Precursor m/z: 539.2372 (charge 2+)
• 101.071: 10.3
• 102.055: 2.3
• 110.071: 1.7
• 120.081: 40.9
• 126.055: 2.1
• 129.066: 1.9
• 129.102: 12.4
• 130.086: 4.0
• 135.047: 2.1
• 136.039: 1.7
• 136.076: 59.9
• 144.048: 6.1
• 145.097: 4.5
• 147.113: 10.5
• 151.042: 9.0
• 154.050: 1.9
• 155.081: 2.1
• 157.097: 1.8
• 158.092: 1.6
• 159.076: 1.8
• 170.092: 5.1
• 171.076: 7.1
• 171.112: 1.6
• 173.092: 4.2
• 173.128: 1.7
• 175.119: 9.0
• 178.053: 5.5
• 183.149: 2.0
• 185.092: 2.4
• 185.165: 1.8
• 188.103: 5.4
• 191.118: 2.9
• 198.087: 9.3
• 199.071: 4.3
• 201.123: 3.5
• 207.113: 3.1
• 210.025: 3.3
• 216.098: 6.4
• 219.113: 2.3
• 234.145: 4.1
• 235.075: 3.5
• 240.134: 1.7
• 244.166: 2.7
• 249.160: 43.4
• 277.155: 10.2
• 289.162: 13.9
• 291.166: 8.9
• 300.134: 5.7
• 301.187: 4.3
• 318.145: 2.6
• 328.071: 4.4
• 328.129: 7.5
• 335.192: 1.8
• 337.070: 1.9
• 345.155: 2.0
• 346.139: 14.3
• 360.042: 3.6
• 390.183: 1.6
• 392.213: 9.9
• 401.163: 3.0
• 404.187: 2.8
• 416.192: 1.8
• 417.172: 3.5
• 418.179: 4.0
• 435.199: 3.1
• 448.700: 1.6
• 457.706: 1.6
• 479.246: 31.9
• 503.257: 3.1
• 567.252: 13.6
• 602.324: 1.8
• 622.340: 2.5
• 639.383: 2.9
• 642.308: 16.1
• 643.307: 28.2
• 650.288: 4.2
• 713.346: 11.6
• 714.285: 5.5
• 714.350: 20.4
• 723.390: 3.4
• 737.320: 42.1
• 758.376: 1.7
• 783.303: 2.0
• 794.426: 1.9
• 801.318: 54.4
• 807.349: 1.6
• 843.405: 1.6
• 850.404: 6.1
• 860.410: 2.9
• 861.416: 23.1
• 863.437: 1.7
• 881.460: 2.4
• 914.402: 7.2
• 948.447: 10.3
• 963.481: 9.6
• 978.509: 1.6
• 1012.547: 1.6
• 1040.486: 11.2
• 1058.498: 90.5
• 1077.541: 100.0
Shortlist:
1. YLSM(+15.99)YDNR (99%)
PTMs: oxidation on M4; Molecular formula: C46H68N12O16S; Matched intensity: 30%; Backbone bonds with an ion: 7 of 7; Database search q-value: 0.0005; Neutral mass: 1076.460 Da
Assigned peaks: 136.076 [imm(Y)] | 158.092 [y1-NH3] | 175.119 [y1] | 249.160 [a2] | 277.155 [b2] | 289.162 [y2] | 401.163 [y6²⁺] | 404.187 [y3] | 448.700 [y7-H2O²⁺] | 457.706 [y7²⁺] | 567.252 [y4] | 650.288 [y5-CH4SO] | 714.285 [y5] | 737.320 [y6-CH4SO] | 783.303 [y6-H2O] | 801.318 [y6] | 850.404 [y7-CH4SO] | 914.402 [y7]

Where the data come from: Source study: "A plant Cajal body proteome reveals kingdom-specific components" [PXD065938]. organism=Nicotiana benthamiana. Conditions of this sample: material: leaf nuclear fractions and isolated Cajal bodies; extract: fluorescence-activated sorted nuclei and particles, crosslink reversed; method: label-free, Orbitrap Exploris 480, top20 HCD; pooled peak list. enzyme=trypsin. Multiply charged fragments may be listed at their singly charged m/z, since the data were charge-deconvoluted.